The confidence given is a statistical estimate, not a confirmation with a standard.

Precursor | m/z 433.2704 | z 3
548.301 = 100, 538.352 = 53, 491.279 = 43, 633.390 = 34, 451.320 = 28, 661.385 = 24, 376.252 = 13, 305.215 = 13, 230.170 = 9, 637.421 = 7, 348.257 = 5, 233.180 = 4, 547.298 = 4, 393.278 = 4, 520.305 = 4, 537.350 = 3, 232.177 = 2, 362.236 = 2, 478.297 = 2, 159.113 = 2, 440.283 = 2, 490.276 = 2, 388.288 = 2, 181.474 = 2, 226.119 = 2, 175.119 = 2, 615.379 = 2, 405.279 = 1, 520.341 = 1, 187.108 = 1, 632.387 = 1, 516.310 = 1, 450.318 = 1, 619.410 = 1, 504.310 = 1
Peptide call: (+304.21)-ADGIVSK(+304.21)
Estimated probability: 99%
Modifications: a TMTpro tag on the N-terminus and a TMTpro tag on K7; Elemental formula: C45[13C]14H102N10[15N]4O17; Error: -0.4 ppm; Intensity explained: 86%; Backbone bonds with an ion: 6 of 6; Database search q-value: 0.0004; Measured neutral mass: 1296.789 Da
Annotation: [(159.11, "internal VS-CO"), (187.11, "internal VS"), (305.22, "intact tag"), (348.26, "a1"), (376.25, "b1"), (451.32, "y1"), (491.28, "b2"), (520.31, "a3"), (520.34, "y2-H2O"), (538.35, "y2"), (548.30, "b3"), (619.41, "y3-H2O"), (633.39, "a4"), (637.42, "y3"), (661.39, "b4")]

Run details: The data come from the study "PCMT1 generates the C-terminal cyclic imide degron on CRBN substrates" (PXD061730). Species listed for the study: Homo sapiens and Mus musculus. The study tests whether the enzyme PCMT1 forms the C-terminal cyclic imide degron recognised by cereblon (CRBN), and how PCMT1 and CRBN regulate substrates such as GLUL and PPA1. The deposited runs are high-pH fractions of one TMT-multiplexed proteome of hippocampus from wild-type and Crbn knockout mice, with 4 mice per genotype. Sample details: run type: fraction series; material: hippocampus; tmt channels: wild type and Crbn knockout mice (4 each); fraction: 7. Digest: trypsin. These are HCD spectra acquired on Orbitrap Eclipse.